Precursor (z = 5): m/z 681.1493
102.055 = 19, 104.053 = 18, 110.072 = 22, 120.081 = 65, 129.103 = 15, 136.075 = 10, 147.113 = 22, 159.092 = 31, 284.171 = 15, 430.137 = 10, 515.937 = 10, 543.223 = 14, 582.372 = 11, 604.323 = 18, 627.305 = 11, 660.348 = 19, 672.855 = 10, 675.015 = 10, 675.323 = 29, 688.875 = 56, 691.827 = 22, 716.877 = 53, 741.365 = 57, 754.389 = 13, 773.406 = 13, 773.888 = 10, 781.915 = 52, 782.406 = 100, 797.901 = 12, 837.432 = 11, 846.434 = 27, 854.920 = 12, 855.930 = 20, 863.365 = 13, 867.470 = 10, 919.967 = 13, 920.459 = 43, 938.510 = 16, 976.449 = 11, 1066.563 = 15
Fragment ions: y1 +K = 147.113; y2 +H = 284.171; y12++ = 688.875; y13++ +W = 781.915; y14++ +E = 846.434; y15++ +F = 919.967; b12++ = 604.323; b15++ +PGA = 716.877; b16++ +M = 782.406; b17++ +F = 855.930; b18++ +E = 920.459; y1-H2O = 129.103; y14-H2O++ = 837.432; b14-NH3++ = 672.855; b16-NH3++ = 773.888; immonium E = 102.055; immonium M = 104.053; immonium H = 110.072; immonium F = 120.081; immonium W = 159.092
Candidate sequences:
* NFRPAGGAVLHSPGAMFEWGSQRLEVSHVHK, 90%
Mods: none | Calculated monoisotopic mass: 3400.7000 Da | Error: +3.0 ppm | Intensity explained: 66% | Backbone bonds with an ion: 8 of 30 | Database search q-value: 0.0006 | Species: Mus musculus

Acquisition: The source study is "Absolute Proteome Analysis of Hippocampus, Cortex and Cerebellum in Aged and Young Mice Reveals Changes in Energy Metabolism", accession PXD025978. Origin (species): Mus musculus. Sample details: strain: C57BL/10J; extract: SDS lysate, MED FASP LysC and trypsin digest. For digestion, trypsin was used. These are HCD spectra acquired on Q Exactive HF.